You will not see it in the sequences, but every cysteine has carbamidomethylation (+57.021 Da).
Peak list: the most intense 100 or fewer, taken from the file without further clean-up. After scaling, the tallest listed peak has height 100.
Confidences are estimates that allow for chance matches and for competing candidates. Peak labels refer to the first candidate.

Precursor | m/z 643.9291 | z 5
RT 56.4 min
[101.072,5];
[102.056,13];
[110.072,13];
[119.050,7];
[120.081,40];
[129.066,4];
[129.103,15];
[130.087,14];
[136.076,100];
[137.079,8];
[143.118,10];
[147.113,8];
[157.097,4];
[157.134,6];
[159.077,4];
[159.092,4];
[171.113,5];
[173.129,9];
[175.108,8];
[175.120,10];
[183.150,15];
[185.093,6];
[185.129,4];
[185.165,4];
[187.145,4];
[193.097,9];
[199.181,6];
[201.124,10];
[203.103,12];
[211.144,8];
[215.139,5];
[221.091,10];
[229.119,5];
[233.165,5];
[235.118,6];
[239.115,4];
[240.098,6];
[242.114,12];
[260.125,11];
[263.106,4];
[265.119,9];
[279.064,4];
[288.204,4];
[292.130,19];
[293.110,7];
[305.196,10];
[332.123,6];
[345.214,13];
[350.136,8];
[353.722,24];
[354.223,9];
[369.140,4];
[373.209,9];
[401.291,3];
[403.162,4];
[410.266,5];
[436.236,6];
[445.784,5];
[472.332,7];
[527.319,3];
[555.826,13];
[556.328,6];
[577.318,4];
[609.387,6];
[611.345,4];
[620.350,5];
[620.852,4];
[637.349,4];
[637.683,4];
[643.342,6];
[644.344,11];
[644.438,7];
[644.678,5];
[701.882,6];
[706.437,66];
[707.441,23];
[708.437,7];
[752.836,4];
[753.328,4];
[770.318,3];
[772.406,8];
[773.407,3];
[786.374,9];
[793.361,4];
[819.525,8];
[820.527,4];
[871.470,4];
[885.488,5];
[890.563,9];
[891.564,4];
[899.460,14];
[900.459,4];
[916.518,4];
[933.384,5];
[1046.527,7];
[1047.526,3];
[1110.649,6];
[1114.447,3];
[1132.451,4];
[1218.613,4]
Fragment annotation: y1 +R 175.120, y2 +L 288.204, y3 +I 401.291, y4 +A 472.332, y5 +H 609.387, y5 2+ 305.196, y6 +P 706.437, y6 2+ 353.722, y7 +L 819.525, y7 2+ 410.266, y8 +A 890.563, y8 2+ 445.784, y9 2+ +Y 527.319, y10 +G 1110.649, y10 2+ 555.826, y11 2+ +E 620.350, y12 2+ +Y 701.882, b2 +TT 203.103, b3 +G 260.125, b4 +I 373.209, b15 2+ 752.836, y6-NH3 2+ 345.214, y11-H2O 2+ 611.345, b2-H2O 185.093, b3-H2O 242.114, b16-H2O 2+ 793.361, a2 175.108, int(GV-CO) 129.103, int(GI-CO) 143.118, int(GV) 157.097, int(AL-CO) 157.134, int(TG) 159.077, int(GI) 171.113, int(VT-CO) 173.129, int(PI-CO) 183.150, int(AL) 185.129, int(GY-CO) 193.097, int(VT) 201.124, int(PI) 211.144, int(GY) 221.091, int(PH) 235.118, int(TH) 239.115, int(VM(diox)) 263.106, int(M(diox)D) 279.064, int(GYA) 292.130, int(YEG-H2O) 332.123, int(YEG) 350.136, imm(E) 102.056, imm(H) 110.072, imm(Y) 136.076, imm(Y) isotope 137.079, y6 2+ isotope 354.223, y10 2+ isotope 556.328, y11 2+ isotope 620.852, y6 isotope 707.441, y7 isotope 820.527, y8 isotope 891.564
Rank 1: TTGIVM(diox)DSGDGVTHTVPIYEGYALPHAILR, probability 80%

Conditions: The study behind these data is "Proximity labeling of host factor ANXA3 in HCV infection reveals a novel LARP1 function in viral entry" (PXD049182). Sample conditions: organism: Homo sapiens; hepatitis C virus; strain: Huh7.5; material: cell lysate streptavidin pull-down; extract: biotinylated proteins, streptavidin enrichment, in-gel trypsin digest. The proteins underwent trypsin digestion. Fragmentation by HCD; spectra measured on Q Exactive.